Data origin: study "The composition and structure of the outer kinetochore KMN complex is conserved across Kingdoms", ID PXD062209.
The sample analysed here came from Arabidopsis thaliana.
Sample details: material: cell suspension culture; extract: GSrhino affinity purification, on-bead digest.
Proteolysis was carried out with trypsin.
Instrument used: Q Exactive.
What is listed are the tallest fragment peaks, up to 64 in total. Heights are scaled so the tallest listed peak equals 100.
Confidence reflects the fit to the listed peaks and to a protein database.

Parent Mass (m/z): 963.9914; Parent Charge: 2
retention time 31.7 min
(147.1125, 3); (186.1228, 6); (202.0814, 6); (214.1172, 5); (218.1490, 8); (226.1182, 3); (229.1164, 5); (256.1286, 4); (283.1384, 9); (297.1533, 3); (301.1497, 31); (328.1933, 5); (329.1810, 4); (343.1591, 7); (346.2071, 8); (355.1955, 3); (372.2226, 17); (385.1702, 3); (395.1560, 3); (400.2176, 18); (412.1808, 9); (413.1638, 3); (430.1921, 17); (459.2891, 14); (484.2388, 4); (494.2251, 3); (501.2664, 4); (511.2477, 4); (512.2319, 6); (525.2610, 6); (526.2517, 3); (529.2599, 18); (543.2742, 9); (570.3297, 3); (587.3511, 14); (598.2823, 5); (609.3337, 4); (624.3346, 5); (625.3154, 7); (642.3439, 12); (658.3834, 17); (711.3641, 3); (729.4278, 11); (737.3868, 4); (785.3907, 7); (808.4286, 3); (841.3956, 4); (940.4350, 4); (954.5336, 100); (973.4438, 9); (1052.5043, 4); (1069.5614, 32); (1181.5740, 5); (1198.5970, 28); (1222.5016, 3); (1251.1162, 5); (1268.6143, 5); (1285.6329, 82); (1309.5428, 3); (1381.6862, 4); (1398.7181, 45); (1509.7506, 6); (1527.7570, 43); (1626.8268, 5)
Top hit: VSNVELSEDPQAAQLQAK
ID confidence: 0.99
Runners-up: -
PTMs: none
Chemical formula: C81H135N23O31
Calculated monoisotopic mass: 1925.9694 Da
Matched intensity: 88%
Bonds covered: 14 of 17
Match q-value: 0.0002
Precursor neutral mass: 1925.968 Da
Residues whose order the peaks leave open: V1-N3, P10-Q11
Ion assignments: {"147.1125": "y1", "186.1228": "NV-CO internal", "202.0814": "SN internal", "214.1172": "NV internal", "218.1490": "y2", "226.1182": "PQ internal", "229.1164": "VE internal", "283.1384": "b3-H2O", "297.1533": "PQA internal", "301.1497": "b3", "329.1810": "y3-NH3", "343.1591": "NVE internal", "346.2071": "y3", "372.2226": "a4", "400.2176": "b4", "412.1808": "DPQA internal", "430.1921": "SNVE internal", "459.2891": "y4", "501.2664": "a5", "511.2477": "b5-H2O", "512.2319": "b5-NH3", "529.2599": "b5", "587.3511": "y5", "609.3337": "PQAAQL internal", "624.3346": "b6-H2O", "625.3154": "b6-NH3", "642.3439": "b6", "658.3834": "y6", "711.3641": "b7-H2O", "729.4278": "y7", "841.3956": "b8-NH3", "954.5336": "y9", "973.4438": "b9", "1069.5614": "y10", "1181.5740": "y11-NH3", "1198.5970": "y11", "1268.6143": "y12-NH3", "1285.6329": "y12", "1381.6862": "y13-NH3", "1398.7181": "y13", "1509.7506": "y14-H2O", "1527.7570": "y14", "1626.8268": "y15"}